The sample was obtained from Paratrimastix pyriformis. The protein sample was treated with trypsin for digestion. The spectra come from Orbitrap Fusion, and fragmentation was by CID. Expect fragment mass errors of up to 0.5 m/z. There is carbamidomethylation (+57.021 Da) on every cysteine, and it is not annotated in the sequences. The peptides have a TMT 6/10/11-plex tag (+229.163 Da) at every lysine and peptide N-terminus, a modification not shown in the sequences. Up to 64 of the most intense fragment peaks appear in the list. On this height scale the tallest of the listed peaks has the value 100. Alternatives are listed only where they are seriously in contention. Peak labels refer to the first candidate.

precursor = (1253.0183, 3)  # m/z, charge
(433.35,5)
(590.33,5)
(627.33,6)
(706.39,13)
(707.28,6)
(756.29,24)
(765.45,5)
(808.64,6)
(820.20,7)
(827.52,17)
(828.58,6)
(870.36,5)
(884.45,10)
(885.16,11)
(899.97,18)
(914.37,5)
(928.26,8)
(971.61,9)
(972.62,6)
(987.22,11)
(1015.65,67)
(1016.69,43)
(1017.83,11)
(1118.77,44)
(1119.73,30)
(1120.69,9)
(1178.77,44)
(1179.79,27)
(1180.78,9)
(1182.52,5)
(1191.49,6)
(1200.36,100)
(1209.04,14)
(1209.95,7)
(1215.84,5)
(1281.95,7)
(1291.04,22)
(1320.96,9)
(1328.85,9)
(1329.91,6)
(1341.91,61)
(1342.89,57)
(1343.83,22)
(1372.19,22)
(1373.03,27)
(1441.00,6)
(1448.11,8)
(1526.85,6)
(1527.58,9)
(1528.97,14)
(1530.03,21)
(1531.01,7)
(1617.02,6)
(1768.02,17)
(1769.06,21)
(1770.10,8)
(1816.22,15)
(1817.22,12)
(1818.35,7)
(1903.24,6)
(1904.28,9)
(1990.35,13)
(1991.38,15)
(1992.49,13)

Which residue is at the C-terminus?
That is lysine (K).

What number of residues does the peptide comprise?
Residues: 32.

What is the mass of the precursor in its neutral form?
3756.033 Da; that is (m/z − 1.00728) times 3.

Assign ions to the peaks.
* 1015.65 = y8
* 1341.91 = y10
* 1342.89 = y10 isotope
* 1178.77 = y9
* 1118.77 = b9
* 1016.69 = y8 isotope
* 1119.73 = b9 isotope
* 1179.79 = y9 isotope
* 1372.19 = b24(2+)
* 1769.06 = y14 isotope
* 1768.02 = y14
* 827.52 = b6
* 1816.22 = b16
* 1209.04 = b22(2+)
* 1528.97 = b13
* 706.39 = y5
* 1817.22 = b16 isotope
* 1904.28 = b17 isotope
* 1328.85 = b11
* 971.61 = b8 or y16(2+)
* 928.26 = y15(2+)
* 1903.24 = b17
* 1329.91 = b11 isotope
* 808.64 = b14(2+)
* 707.28 = y5 isotope
* 1441.00 = y11
* 828.58 = b6 isotope
* 1215.84 = b10
* 433.35 = y2

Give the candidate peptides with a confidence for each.
IGQVSISGFPLTVSSLSSPETVYYPVLSADGK - 0.99

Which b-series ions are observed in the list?
b6, b9, b10, b11, b13, b14, b16, b17, b22 and b24.